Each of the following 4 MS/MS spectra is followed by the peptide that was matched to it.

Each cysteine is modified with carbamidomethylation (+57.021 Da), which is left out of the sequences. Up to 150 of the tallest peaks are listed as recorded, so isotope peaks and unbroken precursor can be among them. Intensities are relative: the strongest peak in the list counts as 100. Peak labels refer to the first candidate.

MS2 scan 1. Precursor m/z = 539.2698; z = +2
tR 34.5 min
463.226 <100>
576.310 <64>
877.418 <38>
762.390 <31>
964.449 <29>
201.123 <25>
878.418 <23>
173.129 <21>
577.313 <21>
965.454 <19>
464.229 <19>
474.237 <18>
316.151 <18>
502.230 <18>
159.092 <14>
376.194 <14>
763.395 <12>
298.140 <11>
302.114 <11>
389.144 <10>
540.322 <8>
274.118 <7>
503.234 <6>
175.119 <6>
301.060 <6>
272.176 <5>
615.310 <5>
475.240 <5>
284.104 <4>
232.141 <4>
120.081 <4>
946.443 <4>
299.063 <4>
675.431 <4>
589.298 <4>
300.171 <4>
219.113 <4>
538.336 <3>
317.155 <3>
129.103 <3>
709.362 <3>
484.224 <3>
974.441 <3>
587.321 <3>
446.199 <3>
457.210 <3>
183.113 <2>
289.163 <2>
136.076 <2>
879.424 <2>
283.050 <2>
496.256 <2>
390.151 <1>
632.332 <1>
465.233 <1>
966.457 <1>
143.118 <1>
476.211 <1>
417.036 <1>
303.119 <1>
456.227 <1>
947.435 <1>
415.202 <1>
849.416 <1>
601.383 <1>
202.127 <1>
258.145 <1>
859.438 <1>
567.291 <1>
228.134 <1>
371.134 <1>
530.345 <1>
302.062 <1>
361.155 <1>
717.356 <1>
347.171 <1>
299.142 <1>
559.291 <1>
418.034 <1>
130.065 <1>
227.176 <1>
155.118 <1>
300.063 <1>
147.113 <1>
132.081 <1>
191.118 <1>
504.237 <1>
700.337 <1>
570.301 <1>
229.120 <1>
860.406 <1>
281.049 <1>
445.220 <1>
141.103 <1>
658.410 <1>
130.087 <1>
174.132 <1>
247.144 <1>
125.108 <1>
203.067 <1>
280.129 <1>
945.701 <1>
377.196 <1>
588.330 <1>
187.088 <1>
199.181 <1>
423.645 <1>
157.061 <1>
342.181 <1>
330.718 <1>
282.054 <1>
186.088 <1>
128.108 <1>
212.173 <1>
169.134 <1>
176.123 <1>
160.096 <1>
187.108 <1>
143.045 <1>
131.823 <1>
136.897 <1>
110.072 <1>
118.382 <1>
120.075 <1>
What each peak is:
ion	m/z
W immonium	159.092
W immonium iso1	160.096
a2	173.129
a2 iso1	174.132
y1	175.119
y1 iso1	176.123
b2-H2O	183.113
b2	201.123
b2 iso1	202.127
internal SD	203.067
internal WI-CO	272.176
internal DW-CO	274.118
y2	289.163
b3-H2O	298.140
b3-H2O iso1	299.142
internal WI	300.171
internal DW	302.114
internal DW iso1	303.119
b3	316.151
b3 iso1	317.155
internal SDW-H2O	371.134
y3	376.194
y3 iso1	377.196
internal SDW	389.144
internal SDW iso1	390.151
y4-H2O	445.220
y4-NH3	446.199
y4	463.226
y4 iso1	464.229
y4 iso2	465.233
a4	474.237
a4 iso1	475.240
b4-H2O	484.224
b4	502.230
b4 iso1	503.234
b4 iso2	504.237
y5	576.310
y5 iso1	577.313
a5	587.321
a5 iso1	588.330
b5	615.310
y6	762.390
y6 iso1	763.395
y7	877.418
y7 iso1	878.418
y7 iso2	879.424
y8-H2O	946.443
y8	964.449
y8 iso1	965.454
y8 iso2	966.457
Assignment: ISDWISSNR
Match probability: 99%
PTMs: none
Monoisotopic mass: 1076.5251 Da
Matched intensity: 84%
Bond coverage: 8 of 8

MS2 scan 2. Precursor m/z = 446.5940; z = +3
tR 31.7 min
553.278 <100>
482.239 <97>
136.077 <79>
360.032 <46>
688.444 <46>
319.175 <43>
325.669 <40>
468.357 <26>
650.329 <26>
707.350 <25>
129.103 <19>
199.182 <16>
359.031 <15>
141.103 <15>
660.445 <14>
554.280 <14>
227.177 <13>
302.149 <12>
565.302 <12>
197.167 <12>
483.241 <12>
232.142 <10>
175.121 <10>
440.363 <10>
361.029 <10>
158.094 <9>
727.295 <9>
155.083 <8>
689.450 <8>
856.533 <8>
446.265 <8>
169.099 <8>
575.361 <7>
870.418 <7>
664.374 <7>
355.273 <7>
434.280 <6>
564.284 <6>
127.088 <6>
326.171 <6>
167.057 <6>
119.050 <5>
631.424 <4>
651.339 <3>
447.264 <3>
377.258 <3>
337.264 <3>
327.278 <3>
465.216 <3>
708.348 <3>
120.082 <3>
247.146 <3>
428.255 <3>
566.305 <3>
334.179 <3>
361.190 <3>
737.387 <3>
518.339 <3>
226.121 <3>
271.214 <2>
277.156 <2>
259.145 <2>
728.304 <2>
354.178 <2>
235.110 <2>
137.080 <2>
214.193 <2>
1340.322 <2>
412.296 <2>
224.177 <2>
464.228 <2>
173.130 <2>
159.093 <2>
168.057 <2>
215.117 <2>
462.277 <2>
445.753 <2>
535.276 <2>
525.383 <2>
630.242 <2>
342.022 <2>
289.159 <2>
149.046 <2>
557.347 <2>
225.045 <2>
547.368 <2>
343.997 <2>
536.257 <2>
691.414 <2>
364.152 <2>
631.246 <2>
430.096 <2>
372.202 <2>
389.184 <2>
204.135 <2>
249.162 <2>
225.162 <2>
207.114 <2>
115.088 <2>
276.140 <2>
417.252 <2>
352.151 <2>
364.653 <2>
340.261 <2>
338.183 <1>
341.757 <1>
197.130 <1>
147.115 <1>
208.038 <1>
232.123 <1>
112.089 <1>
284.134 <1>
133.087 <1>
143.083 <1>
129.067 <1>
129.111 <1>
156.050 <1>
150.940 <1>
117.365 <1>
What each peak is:
ion	m/z
R-NH3 immonium	112.089
internal GP-CO	127.088
Y immonium	136.077
Y immonium iso1	137.080
internal PA-CO	141.103
internal GP	155.083
y1-NH3	158.094
internal PA	169.099
y1	175.121
internal II-CO	199.182
internal AY-CO	207.114
a2	214.193
y2-NH3	215.117
b2-H2O	224.177
b2-NH3	225.162
internal GPA	226.121
internal II	227.177
y2	232.142
internal AY	235.110
internal IY-CO	249.162
internal IY	277.156
y3-NH3	302.149
y3	319.175
y6(2+)	325.669
y6(2+) iso1	326.171
a3	327.278
internal IYG	334.179
b3-H2O	337.264
internal III	340.261
y7(2+)	354.178
b3	355.273
internal YGPA	389.184
a4	440.363
internal IIYG	447.264
y4-H2O	464.228
y4-NH3	465.216
b4	468.357
y4	482.239
y4 iso1	483.241
y5	553.278
y5 iso1	554.280
b5	631.424
y6	650.329
a6	660.445
b6	688.444
b6 iso1	689.450
y7	707.350
y7 iso1	708.348
b8	856.533
y8	870.418
Assignment: KIIIYGPAYSGR
Match probability: 99%
PTMs: none
Monoisotopic mass: 1336.7503 Da
Matched intensity: 73%
Bond coverage: 9 of 11

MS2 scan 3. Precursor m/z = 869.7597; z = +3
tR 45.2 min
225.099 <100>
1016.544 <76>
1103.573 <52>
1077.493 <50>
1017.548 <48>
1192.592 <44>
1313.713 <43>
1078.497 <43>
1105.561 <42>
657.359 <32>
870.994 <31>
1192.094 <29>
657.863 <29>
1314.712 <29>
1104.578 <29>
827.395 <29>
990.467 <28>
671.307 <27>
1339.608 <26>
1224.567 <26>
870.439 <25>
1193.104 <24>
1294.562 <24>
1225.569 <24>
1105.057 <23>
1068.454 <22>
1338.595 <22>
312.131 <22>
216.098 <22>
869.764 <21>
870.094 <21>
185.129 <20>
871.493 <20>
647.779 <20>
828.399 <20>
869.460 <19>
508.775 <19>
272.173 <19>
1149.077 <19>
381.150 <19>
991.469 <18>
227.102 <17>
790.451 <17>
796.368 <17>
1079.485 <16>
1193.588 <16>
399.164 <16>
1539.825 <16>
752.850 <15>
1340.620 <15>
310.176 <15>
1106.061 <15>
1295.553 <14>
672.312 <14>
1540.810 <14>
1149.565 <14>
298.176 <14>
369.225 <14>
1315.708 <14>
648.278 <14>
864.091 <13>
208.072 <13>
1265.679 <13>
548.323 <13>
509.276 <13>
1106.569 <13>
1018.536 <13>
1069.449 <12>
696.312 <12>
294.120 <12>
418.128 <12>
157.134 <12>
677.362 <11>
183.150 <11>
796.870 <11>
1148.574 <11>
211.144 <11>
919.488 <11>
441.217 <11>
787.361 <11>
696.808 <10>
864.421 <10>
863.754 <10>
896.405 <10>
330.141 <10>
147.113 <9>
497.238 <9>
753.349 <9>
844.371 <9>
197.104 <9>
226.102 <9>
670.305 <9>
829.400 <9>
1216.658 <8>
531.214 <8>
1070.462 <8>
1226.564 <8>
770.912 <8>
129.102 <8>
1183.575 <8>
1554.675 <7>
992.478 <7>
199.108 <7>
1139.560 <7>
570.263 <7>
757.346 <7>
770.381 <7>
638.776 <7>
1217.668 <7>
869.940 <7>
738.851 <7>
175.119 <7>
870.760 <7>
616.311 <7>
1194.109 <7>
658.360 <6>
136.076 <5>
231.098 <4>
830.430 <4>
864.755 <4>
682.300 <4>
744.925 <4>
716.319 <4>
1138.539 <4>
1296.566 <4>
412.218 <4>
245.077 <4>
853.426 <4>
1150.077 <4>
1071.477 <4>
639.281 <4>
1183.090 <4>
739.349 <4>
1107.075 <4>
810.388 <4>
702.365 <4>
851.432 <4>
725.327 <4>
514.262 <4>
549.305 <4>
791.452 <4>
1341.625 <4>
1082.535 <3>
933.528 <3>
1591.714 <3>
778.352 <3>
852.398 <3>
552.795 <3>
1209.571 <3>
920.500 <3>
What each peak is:
ion	m/z
Y immonium	136.076
y1	175.119
internal PL-CO	183.150
a2	197.104
internal PE-CO	199.108
internal PL	211.144
b2	225.099
b2 iso1	226.102
internal PE	227.102
y2	272.173
b3-H2O	294.120
internal PLS	298.176
b3	312.131
b4-H2O	381.150
b4	399.164
internal PEGK	412.218
y8(2+)	508.775
y8(2+) iso1	509.276
y4	548.323
b12-H2O(2+)	638.776
b12-H2O(2+) iso1	639.281
b12(2+)	647.779
b12(2+) iso1	648.278
y11(2+)	657.359
y11(2+) iso1	657.863
y11(2+) iso2	658.360
internal PEGKEE	670.305
y5	677.362
b13(2+)	696.312
b13(2+) iso1	696.808
b14(2+)	752.850
b14(2+) iso1	753.349
b15-H2O(2+)	787.361
y6	790.451
y6 iso1	791.452
b15(2+)	796.368
b15(2+) iso1	796.870
precursor-H2O(3+)	863.754
precursor-H2O(3+) iso1	864.091
precursor-H2O(3+) iso2	864.421
precursor-H2O(3+) iso3	864.755
precursor(3+)	869.764
precursor(3+) iso1	870.094
y7	919.488
y8	1016.544
y8 iso1	1017.548
b10	1068.454
b10 iso1	1069.449
y9	1103.573
y9 iso1	1104.578
y19(2+)	1105.057
y19(2+) iso1	1105.561
y19(2+) iso2	1106.061
y19(2+) iso3	1106.569
y20-H2O(2+)	1139.560
y20(2+)	1148.574
y20(2+) iso1	1149.077
y21-H2O(2+)	1183.090
y21-NH3(2+)	1183.575
y21(2+)	1192.094
y21(2+) iso1	1192.592
y21(2+) iso2	1193.104
y10	1216.658
y10 iso1	1217.668
b12	1294.562
y11	1313.713
y11 iso1	1314.712
y11 iso2	1315.708
y13	1539.825
b15	1591.714
Assignment: SHSSPEGKEEPEPLSPELEYIPR
Match probability: 99%
PTMs: none
Monoisotopic mass: 2606.2500 Da
Matched intensity: 58%
Bond coverage: 14 of 22

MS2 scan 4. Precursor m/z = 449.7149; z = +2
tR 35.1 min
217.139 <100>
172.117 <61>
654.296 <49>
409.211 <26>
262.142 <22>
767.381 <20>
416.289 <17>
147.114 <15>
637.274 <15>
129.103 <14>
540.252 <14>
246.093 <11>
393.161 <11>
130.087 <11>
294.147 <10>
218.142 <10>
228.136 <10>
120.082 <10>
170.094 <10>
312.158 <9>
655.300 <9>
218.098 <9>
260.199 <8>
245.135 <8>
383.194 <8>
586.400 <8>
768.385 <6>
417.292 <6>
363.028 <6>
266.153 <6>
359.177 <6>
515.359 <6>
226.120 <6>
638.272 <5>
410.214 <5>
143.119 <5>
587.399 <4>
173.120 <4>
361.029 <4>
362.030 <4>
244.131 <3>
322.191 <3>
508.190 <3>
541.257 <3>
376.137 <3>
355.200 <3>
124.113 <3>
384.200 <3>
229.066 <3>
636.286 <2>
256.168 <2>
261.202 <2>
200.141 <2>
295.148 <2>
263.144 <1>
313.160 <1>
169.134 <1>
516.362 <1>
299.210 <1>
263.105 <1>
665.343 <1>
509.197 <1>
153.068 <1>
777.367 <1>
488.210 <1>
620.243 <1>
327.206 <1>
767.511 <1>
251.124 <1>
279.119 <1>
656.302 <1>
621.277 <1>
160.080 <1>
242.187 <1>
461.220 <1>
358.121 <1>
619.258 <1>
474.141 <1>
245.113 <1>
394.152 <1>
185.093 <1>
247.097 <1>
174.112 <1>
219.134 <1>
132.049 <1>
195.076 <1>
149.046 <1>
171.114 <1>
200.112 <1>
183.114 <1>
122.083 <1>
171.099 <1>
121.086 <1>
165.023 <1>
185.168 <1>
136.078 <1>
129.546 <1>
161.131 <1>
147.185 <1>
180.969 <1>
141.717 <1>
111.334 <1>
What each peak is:
ion	m/z
F immonium	120.082
F immonium iso1	121.086
y1-H2O	129.103
y1-NH3	130.087
y1	147.114
internal IN-CO	200.141
a2	217.139
internal NM-CO	218.098
a2 iso1	218.142
internal IN	228.136
y2-H2O	244.131
y2-NH3	245.113
b2	245.135
internal NM	246.093
internal NM iso1	247.097
internal MF-CO	251.124
y2	262.142
internal FD	263.105
y2 iso1	263.144
internal MF	279.119
b3	359.177
internal NMF	393.161
y3	409.211
y3 iso1	410.214
internal NMFD	508.190
internal NMFD iso1	509.197
y4	540.252
y4 iso1	541.257
y5-H2O	636.286
y5-NH3	637.274
y5-NH3 iso1	638.272
y5	654.296
y5 iso1	655.300
y5 iso2	656.302
y6	767.381
y6 iso1	768.385
Assignment: MINMFDK
Match probability: 99%
PTMs: none
Monoisotopic mass: 897.4088 Da
Matched intensity: 63%
Bond coverage: 6 of 6

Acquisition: Taxonomy: Homo sapiens. The data were collected using HCD fragmentation.